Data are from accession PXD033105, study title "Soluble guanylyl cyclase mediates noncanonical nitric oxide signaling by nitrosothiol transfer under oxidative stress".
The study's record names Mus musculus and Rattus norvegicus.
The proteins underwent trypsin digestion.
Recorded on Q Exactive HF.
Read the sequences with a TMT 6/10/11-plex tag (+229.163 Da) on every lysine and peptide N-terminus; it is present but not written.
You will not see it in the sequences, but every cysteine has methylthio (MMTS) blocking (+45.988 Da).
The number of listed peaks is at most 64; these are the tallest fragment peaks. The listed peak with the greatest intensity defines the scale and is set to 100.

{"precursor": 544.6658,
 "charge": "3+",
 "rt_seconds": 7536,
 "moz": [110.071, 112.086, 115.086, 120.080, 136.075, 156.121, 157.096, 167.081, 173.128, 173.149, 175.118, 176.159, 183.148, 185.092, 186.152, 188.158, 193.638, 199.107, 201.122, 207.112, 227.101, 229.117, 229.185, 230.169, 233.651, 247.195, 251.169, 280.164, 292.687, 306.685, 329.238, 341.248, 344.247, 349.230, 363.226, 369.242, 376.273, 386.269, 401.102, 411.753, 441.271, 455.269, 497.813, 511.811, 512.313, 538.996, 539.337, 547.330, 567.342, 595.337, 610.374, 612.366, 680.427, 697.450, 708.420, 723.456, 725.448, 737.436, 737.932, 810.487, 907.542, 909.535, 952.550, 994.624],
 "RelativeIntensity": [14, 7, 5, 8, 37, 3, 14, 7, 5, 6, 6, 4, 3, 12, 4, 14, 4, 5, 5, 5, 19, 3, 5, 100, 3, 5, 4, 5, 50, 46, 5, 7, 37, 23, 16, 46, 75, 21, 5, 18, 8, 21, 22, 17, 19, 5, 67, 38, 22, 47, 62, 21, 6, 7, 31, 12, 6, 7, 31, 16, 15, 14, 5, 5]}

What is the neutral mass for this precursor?
1630.976 Da = 3 × (m/z − 1.00728).

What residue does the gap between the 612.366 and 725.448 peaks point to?
The gap is 113.082, which matches leucine or isoleucine (L/I), residue mass 113.084.

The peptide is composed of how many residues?
It has 10 residues.

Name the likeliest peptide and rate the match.
RPELPSLAYK
Conf.: 99%

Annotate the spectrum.
imm. R-NH3 (112.086); imm. Y (136.075); int PS-CO (157.096); int PS-H2O (167.081); int SL-CO (173.128); int PS (185.092); b1(2+) (193.638); int PE-CO (199.107); int SL (201.122); int PE (227.101); cleaved tag (230.169); b2-NH3(2+) (233.651); b3(2+) (306.685); b4(2+) (363.226); y1 (376.273); b1 (386.269); b5(2+) (411.753); b6(2+) (455.269); b7(2+) (511.811); b7(2+)+i (512.313); y2 (539.337); b8(2+) (547.330); b3-NH3 (595.337); y3 (610.374); b3 (612.366); a4 (697.450); b4-NH3 (708.420); y4 (723.456); b4 (725.448); y5 (810.487); y6 (907.542); b6 (909.535)

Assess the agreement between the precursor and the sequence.
Expected m/z 544.6677; deviation -3.5 ppm.

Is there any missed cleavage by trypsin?
None present.

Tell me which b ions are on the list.
b1, b3, b4, b5, b6, b7 and b8.